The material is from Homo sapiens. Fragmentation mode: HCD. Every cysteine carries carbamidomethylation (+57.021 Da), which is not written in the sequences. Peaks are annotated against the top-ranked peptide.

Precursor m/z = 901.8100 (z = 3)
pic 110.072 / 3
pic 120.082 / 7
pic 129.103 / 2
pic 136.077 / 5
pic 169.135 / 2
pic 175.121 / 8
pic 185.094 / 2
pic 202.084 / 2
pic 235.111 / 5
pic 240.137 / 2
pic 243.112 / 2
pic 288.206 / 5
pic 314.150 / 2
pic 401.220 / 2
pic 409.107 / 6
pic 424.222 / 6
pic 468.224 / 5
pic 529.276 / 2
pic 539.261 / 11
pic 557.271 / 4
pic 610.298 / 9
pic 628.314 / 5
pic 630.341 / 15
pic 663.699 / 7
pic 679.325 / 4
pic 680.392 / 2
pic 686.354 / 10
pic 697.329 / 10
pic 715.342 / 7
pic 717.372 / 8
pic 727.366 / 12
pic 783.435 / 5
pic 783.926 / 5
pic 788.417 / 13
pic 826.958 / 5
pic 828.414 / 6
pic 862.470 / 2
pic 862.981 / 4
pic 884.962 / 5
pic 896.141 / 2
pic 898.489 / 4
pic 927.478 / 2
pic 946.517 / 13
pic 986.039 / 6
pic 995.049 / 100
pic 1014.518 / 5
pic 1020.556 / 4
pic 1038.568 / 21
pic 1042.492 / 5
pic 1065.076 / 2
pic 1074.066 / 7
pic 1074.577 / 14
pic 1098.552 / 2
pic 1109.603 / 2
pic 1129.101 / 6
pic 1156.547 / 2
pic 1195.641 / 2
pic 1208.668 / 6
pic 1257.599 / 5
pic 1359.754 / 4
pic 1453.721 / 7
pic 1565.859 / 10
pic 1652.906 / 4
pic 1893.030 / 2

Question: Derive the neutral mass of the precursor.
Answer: M = (m/z − 1.00728) × 3 = 2702.408 Da.

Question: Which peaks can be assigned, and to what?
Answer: 175.121 = y1+, 630.341 = y5+, 717.372 = y6+, 788.417 = y7+, 1038.568 = y9+, 1208.668 = y11+, 1565.859 = y14+, 783.435 = y14++, 1652.906 = y15+, 826.958 = y15++, 862.470 = y16++, 946.517 = y18++, 995.049 = y19++, 1074.066 = y21++, 1109.603 = y22++, 202.084 = b3+, 557.271 = b8+, 628.314 = b9+, 715.342 = b10+, 1020.556 = y9-H2O+, 986.039 = y19-H2O++, 1065.076 = y21-H2O++, 1129.101 = y23-H2O++, 468.224 = b7-H2O+, 539.261 = b8-H2O+, 610.298 = b9-H2O+, 697.329 = b10-H2O+, 529.276 = a8+, 896.141 = precursor-NH3+++, 185.094 = internal SP, 240.137 = internal PAA, 243.112 = internal GGGA, 424.222 = internal PPAAS, 110.072 = imm(H), 120.082 = imm(F), 1074.577 = y21++ iso1

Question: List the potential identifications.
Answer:
1. SGGLGGGAASPPAASPFLGLHIASPPNFR: very high

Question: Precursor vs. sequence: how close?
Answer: By calculation the m/z is 901.8049, which means an error of +5.7 ppm.

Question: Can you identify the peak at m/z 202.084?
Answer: At m/z 202.084: b3+, corresponding to the first 3 residues (SGG), charge 1+.